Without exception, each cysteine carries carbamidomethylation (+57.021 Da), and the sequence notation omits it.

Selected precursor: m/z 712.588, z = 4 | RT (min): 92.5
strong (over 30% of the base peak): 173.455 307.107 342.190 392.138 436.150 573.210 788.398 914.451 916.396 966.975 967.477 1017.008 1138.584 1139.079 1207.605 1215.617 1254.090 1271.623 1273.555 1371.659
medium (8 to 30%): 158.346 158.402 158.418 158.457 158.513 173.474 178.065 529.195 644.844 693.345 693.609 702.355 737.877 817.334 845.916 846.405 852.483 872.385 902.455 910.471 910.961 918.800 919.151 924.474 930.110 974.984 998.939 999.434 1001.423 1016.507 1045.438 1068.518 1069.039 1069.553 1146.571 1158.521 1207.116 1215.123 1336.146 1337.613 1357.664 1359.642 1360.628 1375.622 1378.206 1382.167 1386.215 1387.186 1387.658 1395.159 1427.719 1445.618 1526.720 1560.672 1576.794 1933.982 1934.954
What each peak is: 178.065: c1; 307.107: c2; 342.190: z3; 436.150: c3; 573.210: c4; 644.844: z12^2; 702.355: z13^2; 737.877: z14^2; 788.398: z15^2; 817.334: c6; 845.916: z16^2; 852.483: z8; 902.455: z17^2; 916.396: c7; 966.975: z18^2; 967.477: z18^2 isotope; 998.939: c17^2; 999.434: c17^2 isotope; 1016.507: z19^2; 1017.008: z19^2 isotope; 1045.438: c8; 1138.584: z21^2; 1139.079: z21^2 isotope; 1158.521: c9; 1207.116: z22^2; 1254.090: c22^2; 1271.623: z23^2; 1273.555: c10; 1336.146: z24^2; 1359.642: c24^2; 1560.672: c13; 1576.794: z15+1
Interpretation: CEEHFPVEIDTADYVSSGPSIRNPK
Chance of being right: 0.99
Modified residues: only the fixed ones
Calculated mass: 2846.3181 Da
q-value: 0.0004
Protein match: Small ribosomal subunit protein mS35 (Mrps35, Q8BJZ4)
Residues: 140-164
Organism: Mus musculus
Residues the ladder does not order: F5-P6, Y14-S17, G18-R22, N23-P24

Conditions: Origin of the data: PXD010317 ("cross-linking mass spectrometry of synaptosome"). The sample originates from Mus musculus. Sample conditions: run type: fraction series; strain: C57BL/6; material: cerebellum; extract: synaptosome fraction; treatment: DSSO cross-linking; fraction: SCX fraction 17. The peptides result from digestion with trypsin. Setup: LTQ Orbitrap Elite, ETD.